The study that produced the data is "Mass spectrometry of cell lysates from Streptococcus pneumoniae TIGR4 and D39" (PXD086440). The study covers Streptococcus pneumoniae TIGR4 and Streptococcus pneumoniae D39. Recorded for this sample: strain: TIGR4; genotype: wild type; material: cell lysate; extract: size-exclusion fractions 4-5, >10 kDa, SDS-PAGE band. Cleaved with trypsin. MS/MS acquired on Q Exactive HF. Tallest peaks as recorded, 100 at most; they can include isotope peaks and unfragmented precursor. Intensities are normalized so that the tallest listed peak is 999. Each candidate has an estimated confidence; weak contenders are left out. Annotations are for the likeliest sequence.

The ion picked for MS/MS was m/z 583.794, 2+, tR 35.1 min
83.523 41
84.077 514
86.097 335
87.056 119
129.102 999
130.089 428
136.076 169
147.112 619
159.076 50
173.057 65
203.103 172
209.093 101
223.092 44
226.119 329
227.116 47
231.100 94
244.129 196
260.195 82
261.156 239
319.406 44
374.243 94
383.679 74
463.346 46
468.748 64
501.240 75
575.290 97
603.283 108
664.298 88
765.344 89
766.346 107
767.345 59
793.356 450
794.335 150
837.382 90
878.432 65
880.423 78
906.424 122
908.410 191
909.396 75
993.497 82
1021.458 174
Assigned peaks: Imm-L/I (86.10), Imm-N (87.06), y1-H2O (129.10), Imm-Y (136.08), y1 (147.11), a2 (203.10), b2 (231.10), y2-NH3 (244.13), y2 (261.16), y3 (374.24), y7++ (468.75), b4 (501.24), precursor-NH3++ (575.29), b5 (664.30), b6 (793.36), a7 (878.43), b7 (906.42)
Interpretation: TENRYELNK
Probability: 0.99
Mods: none
Calculated mass: 1165.5728 Da
Matched intensity: 57%
Backbone bonds with an ion: 6 of 8
Taxon: Streptococcus pneumoniae
Neutral mass: 1165.573 Da